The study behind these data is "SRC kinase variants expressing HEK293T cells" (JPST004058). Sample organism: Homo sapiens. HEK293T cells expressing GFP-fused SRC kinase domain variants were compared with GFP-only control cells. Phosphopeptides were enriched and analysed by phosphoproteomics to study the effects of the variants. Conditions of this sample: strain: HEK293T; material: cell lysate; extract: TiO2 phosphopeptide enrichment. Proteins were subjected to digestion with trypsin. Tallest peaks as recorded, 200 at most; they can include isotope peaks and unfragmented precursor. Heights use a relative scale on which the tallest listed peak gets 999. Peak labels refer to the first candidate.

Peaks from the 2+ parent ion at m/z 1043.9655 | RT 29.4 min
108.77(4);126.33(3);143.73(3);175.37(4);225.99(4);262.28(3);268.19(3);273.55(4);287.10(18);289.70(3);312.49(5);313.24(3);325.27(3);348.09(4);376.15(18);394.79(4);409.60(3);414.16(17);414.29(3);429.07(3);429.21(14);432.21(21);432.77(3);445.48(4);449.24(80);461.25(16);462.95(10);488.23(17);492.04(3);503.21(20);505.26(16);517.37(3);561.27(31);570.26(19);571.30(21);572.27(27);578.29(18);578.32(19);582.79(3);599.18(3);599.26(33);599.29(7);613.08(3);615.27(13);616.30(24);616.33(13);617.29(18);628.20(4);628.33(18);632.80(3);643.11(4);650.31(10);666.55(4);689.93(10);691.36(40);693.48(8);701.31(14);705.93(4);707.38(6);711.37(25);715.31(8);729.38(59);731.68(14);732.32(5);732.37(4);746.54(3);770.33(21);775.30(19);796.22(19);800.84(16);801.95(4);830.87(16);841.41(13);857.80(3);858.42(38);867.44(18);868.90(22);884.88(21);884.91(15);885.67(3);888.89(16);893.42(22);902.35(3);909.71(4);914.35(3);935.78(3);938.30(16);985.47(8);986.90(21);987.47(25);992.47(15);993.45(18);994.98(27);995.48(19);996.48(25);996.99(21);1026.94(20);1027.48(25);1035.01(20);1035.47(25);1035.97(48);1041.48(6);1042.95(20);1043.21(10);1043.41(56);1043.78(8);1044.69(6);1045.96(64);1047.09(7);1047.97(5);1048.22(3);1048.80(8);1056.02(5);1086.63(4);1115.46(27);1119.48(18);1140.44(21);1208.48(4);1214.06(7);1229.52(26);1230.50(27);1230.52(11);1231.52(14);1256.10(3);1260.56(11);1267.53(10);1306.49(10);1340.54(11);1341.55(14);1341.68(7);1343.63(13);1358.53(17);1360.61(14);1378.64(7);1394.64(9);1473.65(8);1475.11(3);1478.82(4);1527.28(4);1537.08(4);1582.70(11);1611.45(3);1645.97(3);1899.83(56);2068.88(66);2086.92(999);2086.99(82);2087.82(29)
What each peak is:
y4 449.24
y6 +IE 691.36
y9 +S(+79.97)QE 1115.46
y10 +N 1229.52
y10(2+) 615.27
y11 +E 1358.53
y17(2+) 993.45
b5 488.23
b6 +Q 616.30
b7 +L 729.38
b8 +E 858.42
b11 +NS(+79.97)Q 1267.53
y4-NH3 432.21
y11-H3PO4 1260.56
y11-H2O 1340.54
y11-NH3 1341.55
b6-NH3 599.26
b7-H2O 711.37
b8-NH3 841.41
b10-H3PO4 1041.48
precursor-H3PO4(2+) 994.98
precursor 2086.92
precursor-H3PO4(2+) M+1 995.48
y10 M+1 1230.52
y10 M+2 1231.52
ID: TSDALQLENS(+79.97)QEIETSNK
P(correct): 99%
Modified residues: phosphorylation on S10; Calculated monoisotopic mass: 2085.9103 Da; Error: +2.9 ppm; Matched intensity: 49%; Protein's organism: Homo sapiens; Measured neutral mass: 2085.916 Da; Order not shown by the fragments: S2-L5, S10-Q11, I13-E14, T15-K18